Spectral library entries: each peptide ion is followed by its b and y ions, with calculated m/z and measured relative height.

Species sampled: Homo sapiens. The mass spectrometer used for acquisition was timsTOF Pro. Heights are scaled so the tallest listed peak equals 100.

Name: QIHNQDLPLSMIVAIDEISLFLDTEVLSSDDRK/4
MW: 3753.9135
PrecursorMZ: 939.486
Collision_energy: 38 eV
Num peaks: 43
379.209 27 b3
418.241 36 y3
425.214 29 b7++
473.741 33 b8++
530.283 28 b9++
573.799 37 b10++
575.291 25 y10++
620.300 8 y5
621.310 24 b5
632.804 17 y11++
639.319 100 b11++
689.346 19 y12++
695.861 67 b12++
707.332 10 y6
736.337 10 b6
745.395 26 b13++
762.881 23 y13++
780.914 17 b14++
819.423 25 y14++
820.416 19 y7
849.421 78 b7
862.939 40 y15++
894.969 24 b16++
919.481 31 y16++
919.484 22 y8
959.491 23 b17++
984.002 64 y17++
1041.516 49 y18++
1048.527 26 y9
1059.549 35 b19++
1059.558 12 b9
1098.057 14 y19++
1133.576 35 y20++
1146.590 19 b10
1149.575 17 y10
1183.110 34 y21++
1239.652 13 y22++
1277.631 3 b11
1305.173 17 y23++
1377.686 10 y12
1390.715 29 b12
1405.231 15 y25++
1524.754 15 y13

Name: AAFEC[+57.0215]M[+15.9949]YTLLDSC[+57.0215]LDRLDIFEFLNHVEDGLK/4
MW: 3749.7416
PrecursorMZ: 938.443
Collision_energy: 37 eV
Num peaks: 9
317.218 100 y3
419.193 43 b4
432.245 60 y4
561.288 95 y5
726.259 56 b6
797.415 38 y7
889.322 56 b7
1226.055 99 b20++
1268.113 63 y21++

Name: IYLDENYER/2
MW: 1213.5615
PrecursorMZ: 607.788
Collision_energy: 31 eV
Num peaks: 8
277.155 100 b2
304.162 39 y2
505.266 44 b4
581.268 24 y4
710.310 53 y5
825.337 31 y6
938.421 50 y7
1101.485 38 y8

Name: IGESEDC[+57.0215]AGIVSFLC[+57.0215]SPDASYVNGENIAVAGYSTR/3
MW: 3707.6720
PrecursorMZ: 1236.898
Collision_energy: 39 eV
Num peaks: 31
276.167 47 y2
363.199 55 y3
526.262 47 y4
526.280 4 y10++
583.283 62 y5
619.312 50 y12++
654.321 100 y6
753.389 40 y7
791.288 18 b7
807.400 39 y15++
824.426 15 y8
850.916 53 y16++
862.325 35 b8
919.346 15 b9
937.510 16 y9
992.474 4 y19++
1032.430 34 b10
1035.990 54 y20++
1051.553 9 y10
1116.005 46 y21++
1131.499 50 b11
1172.547 31 y22++
1180.596 33 y11
1218.531 31 b12
1246.082 23 y23++
1289.598 54 y24++
1339.132 28 y25++
1351.660 13 y13
1365.599 21 b13
1450.729 21 y14
1700.824 19 y16

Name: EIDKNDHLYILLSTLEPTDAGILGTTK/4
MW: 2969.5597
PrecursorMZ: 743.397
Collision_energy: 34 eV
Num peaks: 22
406.230 48 y4
426.696 62 b7++
483.238 43 b8++
519.314 41 y5
537.295 100 y11++
564.770 35 b9++
621.312 47 b10++
632.398 42 y6
677.854 62 b11++
689.419 41 y7
734.396 65 b12++
760.456 25 y8
777.912 45 b13++
828.436 45 b14++
852.385 16 b7
875.483 34 y9
949.499 39 b16++
976.531 34 y10
1073.584 27 y11
1202.626 38 y12
1241.616 19 b10
1467.784 18 b12

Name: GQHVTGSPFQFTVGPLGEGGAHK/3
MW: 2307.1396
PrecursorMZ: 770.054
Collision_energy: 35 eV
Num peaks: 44
323.146 16 b3
382.688 29 b8++
412.230 20 y4
422.215 18 b4
433.230 27 y9++
456.222 26 b9++
461.741 19 y10++
469.252 15 y5
511.275 38 y11++
520.251 13 b10++
523.262 16 b5
561.799 11 y12++
580.284 28 b6
593.786 31 b11++
598.294 18 y6
635.333 16 y13++
644.309 26 b12++
655.316 16 y7
667.316 9 b7
693.844 24 b13++
699.362 14 y14++
722.354 28 b14++
764.369 10 b8
768.400 10 y8
770.881 100 b15++
821.423 14 y16++
827.423 19 b16++
864.939 17 y17++
865.453 53 y9
893.450 32 y18++
911.437 36 b9
920.455 17 b18++
922.474 28 y10
943.973 4 y19++
993.508 16 y20++
1021.543 18 y11
1039.496 21 b10
1062.037 24 y21++
1122.590 12 y12
1186.564 16 b11
1269.659 23 y13
1287.612 31 b12
1397.717 6 y14
1443.702 9 b14

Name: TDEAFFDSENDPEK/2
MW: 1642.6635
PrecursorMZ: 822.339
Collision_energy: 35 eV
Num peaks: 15
217.082 59 b2
346.124 49 b3
373.208 25 y3
417.162 100 b4
488.235 37 y4
564.230 50 b5
711.298 57 b6
731.321 24 y6
818.353 26 y7
826.325 30 b7
933.380 38 y8
1080.448 67 y9
1156.443 25 b10
1227.516 33 y10
1298.554 25 y11

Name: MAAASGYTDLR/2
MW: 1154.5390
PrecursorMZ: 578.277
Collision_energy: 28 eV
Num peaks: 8
288.203 7 y2
345.159 15 b4
504.278 100 y4
652.276 10 b7
724.362 10 y6
753.324 12 b8
868.351 8 b9
981.435 5 b10

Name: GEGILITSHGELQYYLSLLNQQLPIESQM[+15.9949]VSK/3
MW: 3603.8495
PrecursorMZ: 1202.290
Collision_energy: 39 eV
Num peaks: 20
333.213 36 y3
470.261 42 b5
480.249 49 y4
608.307 51 y5
684.393 56 b7
695.339 100 y6
759.385 10 y13++
815.927 40 y14++
824.382 44 y7
872.469 39 y15++
887.954 55 b16++
931.470 38 b17++
937.466 25 y8
972.527 49 y17++
1034.519 22 y9
1044.554 42 b19++
1094.548 33 b11
1147.603 20 y10
1229.634 35 b22++
1286.176 15 b23++

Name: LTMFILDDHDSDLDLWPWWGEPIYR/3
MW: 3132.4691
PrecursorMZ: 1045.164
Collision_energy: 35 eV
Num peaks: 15
548.319 44 y4
602.301 19 y9++
677.362 70 y5
695.341 69 y10++
734.383 89 y6
816.367 84 b14++
872.909 66 b15++
920.462 27 y7
965.948 98 b16++
966.968 73 y15++
1106.542 52 y8
1107.514 7 b18++
1200.554 54 b19++
1201.556 100 b10
1203.595 39 y9

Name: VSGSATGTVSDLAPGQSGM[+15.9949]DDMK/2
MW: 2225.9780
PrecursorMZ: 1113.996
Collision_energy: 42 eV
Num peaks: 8
503.246 90 b6
712.264 58 y6
760.384 84 b9
799.296 65 y7
1075.527 100 b12
1081.429 90 y10
1146.564 62 b13
1152.466 74 y11

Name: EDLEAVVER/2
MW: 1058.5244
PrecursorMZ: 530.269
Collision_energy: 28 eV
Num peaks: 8
245.077 53 b2
304.162 100 y2
358.161 46 b3
558.241 66 b5
756.377 45 b7
815.462 32 y7
885.420 42 b8
930.489 62 y8